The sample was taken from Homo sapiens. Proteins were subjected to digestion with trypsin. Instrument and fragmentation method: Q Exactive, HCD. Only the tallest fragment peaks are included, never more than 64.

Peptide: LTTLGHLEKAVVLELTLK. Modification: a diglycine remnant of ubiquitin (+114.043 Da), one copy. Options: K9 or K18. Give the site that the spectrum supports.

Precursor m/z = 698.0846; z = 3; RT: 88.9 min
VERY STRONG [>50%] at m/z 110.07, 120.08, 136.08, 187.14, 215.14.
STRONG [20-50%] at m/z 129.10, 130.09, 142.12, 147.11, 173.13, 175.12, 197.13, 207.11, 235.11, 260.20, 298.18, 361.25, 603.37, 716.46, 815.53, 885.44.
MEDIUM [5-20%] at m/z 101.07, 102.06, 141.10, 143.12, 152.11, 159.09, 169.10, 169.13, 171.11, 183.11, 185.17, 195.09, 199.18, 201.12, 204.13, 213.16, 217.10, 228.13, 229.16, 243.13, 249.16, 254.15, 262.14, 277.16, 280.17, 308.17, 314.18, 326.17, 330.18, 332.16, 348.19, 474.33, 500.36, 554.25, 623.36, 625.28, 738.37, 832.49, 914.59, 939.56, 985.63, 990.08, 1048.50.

The signal assigned to y1 at 147.11, y6 at 716.46 and y7 at 815.53 is compatible with K9 and not with K18. LTTLGHLEK[+114.0429]AVVLELTLK, modified at K9.

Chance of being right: 99%
Peak labels: 147.11 -> y1 | 260.20 -> y2 | 361.25 -> y3 | 474.33 -> y4 | 603.37 -> y5 | 716.46 -> y6 | 815.53 -> y7 | 914.59 -> y8 | 985.63 -> y9 | 832.49 -> y14^2 | 939.56 -> y16^2 | 990.08 -> y17^2 | 215.14 -> b2 | 623.36 -> b6 | 129.10 -> y1-H2O | 130.09 -> y1-NH3 | 229.16 -> y4-NH3^2 | 197.13 -> b2-H2O | 298.18 -> b3-H2O | 187.14 -> a2 | 143.12 -> int. LG-CO | 171.11 -> int. LG | 185.17 -> int. VL-CO | 195.09 -> int. GH | 213.16 -> int. VL | 243.13 -> int. LE | 308.17 -> int. LGH | 314.18 -> int. K[+114.0429]A | 102.06 -> immonium E | 110.07 -> immonium H
Likely also present: FSLYFLAYEDK, 2+, precursor 698.35. Ions: 235.11 -> b2 | 262.14 -> y2 | 348.19 -> b3 | 554.25 -> y4 | 625.28 -> y5 | 738.37 -> y6 | 885.44 -> y7 | 1048.50 -> y8